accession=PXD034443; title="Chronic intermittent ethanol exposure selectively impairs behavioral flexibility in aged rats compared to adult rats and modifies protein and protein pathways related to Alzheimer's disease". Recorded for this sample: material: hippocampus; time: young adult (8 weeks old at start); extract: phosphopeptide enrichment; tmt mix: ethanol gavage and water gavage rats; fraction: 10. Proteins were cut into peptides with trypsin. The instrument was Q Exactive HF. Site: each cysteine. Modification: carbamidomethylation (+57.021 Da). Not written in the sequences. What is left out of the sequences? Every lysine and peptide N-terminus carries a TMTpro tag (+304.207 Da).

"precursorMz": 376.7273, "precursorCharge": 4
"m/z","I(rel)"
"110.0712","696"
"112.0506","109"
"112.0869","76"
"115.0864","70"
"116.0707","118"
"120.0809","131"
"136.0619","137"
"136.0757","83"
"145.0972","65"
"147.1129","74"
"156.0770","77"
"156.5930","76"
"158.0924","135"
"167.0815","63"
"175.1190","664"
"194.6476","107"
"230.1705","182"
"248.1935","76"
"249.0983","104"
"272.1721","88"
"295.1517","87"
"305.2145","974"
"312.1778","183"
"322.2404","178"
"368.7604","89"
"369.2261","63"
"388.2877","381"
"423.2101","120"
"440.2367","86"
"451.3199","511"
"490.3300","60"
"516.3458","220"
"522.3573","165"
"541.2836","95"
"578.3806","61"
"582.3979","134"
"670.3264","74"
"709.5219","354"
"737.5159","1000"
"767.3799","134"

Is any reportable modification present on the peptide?
Negative.

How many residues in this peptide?
The peptide is 7 residues long.

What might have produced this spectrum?
KPETQHR
Chance of being right: 0.99

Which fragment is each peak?
| m/z | ion |
|---|---|
| 175.12 | y1+ |
| 312.18 | y2+ |
| 156.59 | y2++ |
| 440.24 | y3+ |
| 541.28 | y4+ |
| 136.08 | y4++++ |
| 670.33 | y5+ |
| 767.38 | y6+ |
| 737.52 | b1+ |
| 158.09 | y1-NH3+ |
| 295.15 | y2-NH3+ |
| 423.21 | y3-NH3+ |
| 709.52 | a1+ |
| 110.07 | Imm-H |
| 112.09 | Imm-R-NH3 |
| 305.21 | whole tag |